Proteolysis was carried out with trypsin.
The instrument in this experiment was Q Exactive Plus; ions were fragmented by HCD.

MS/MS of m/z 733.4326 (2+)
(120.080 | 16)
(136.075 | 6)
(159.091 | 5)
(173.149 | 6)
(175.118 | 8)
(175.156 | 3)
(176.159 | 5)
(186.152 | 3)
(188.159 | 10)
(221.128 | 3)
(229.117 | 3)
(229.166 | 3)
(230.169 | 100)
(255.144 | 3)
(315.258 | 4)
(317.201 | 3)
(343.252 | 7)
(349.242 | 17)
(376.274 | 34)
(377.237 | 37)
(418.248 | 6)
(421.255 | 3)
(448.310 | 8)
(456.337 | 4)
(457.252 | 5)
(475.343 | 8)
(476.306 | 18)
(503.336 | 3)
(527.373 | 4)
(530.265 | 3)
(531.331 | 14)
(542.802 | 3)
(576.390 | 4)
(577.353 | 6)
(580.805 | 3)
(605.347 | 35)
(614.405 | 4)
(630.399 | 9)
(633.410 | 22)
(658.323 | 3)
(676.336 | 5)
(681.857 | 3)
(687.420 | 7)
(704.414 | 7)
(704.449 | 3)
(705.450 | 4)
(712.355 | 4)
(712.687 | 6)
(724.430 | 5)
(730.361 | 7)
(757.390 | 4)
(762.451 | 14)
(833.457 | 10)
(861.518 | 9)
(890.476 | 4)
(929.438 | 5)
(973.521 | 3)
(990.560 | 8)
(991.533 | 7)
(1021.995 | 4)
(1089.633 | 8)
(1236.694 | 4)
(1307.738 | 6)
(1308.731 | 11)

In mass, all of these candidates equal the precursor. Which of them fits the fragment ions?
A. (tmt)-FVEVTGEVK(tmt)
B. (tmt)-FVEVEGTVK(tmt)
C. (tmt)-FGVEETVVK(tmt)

B ((tmt)-FVEVEGTVK(tmt)). b and y ion matches: 11 for A, 15 for B and 5 for C.

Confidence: 99%
Interpreted peaks:
ion	m/z
immonium F	120.080
int(VE)	229.117
cleaved tag	230.169
a1	349.242
y1	376.274
b1	377.237
a2	448.310
y2	475.343
b2	476.306
y3	576.390
a3	577.353
b3	605.347
y4	633.410
b4	704.414
prec-H2O 2+	724.430
y5	762.451
b5	833.457
y6	861.518
b6	890.476
b7-H2O	973.521
y7	990.560
b7	991.533
y8	1089.633